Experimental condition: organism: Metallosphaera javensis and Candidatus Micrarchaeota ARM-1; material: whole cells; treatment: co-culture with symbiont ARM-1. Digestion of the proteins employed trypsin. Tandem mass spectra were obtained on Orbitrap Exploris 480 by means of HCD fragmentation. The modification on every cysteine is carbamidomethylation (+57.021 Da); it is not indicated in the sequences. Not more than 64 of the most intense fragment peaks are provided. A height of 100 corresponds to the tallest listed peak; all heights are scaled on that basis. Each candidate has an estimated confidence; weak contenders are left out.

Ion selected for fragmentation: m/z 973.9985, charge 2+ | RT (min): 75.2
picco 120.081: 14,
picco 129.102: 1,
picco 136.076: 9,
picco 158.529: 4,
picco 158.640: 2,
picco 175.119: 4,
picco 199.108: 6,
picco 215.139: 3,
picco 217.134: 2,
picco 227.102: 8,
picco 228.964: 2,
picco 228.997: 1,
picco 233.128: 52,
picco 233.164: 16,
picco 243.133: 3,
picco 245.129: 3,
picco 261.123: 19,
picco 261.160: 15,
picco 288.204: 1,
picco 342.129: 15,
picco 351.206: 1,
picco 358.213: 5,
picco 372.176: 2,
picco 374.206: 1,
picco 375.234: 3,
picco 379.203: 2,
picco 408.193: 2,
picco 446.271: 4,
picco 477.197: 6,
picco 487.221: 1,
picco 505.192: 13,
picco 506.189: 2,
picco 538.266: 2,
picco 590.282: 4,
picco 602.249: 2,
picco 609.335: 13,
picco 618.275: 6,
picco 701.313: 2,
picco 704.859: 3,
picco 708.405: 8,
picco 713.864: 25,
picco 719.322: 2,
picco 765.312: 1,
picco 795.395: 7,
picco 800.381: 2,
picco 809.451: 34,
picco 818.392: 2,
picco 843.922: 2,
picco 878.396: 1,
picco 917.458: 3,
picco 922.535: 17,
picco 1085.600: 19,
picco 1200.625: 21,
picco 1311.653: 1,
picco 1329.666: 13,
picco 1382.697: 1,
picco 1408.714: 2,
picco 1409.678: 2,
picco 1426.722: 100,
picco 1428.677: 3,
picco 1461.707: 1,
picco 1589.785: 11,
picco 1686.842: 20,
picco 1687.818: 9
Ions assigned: 120.081 is immonium F, 136.076 is immonium Y, 175.119 is y(1), 199.108 is internal PE-CO, 215.139 is internal IT, 217.134 is internal FP-CO, 227.102 is internal PE, 233.128 is internal PY-CO, 233.164 is a(2), 245.129 is internal FP, 261.123 is internal PY, 261.160 is b(2), 288.204 is y(2), 342.129 is internal PED, 358.213 is b(3), 375.234 is y(3), 408.193 is internal FPY, 446.271 is y(4), 487.221 is internal PYPE, 505.192 is internal YPED, 602.249 is internal PYPED, 609.335 is y(5), 618.275 is internal PEDYI, 704.859 is y(12)-H2O 2+, 708.405 is y(6), 713.864 is y(12) 2+, 719.322 is internal PEDYIT, 765.312 is internal PYPEDY, 795.395 is y(13) 2+, 809.451 is y(7), 843.922 is y(14) 2+, 917.458 is y(15) 2+, 922.535 is y(8), 1085.600 is y(9), 1200.625 is y(10), 1311.653 is y(11)-H2O, 1329.666 is y(11), 1408.714 is y(12)-H2O, 1426.722 is y(12), 1589.785 is y(13), 1686.842 is y(14)
Best candidate: LFPYPEDYITVYASLR [very strong]
Modifications: none
Explained intensity: 90%
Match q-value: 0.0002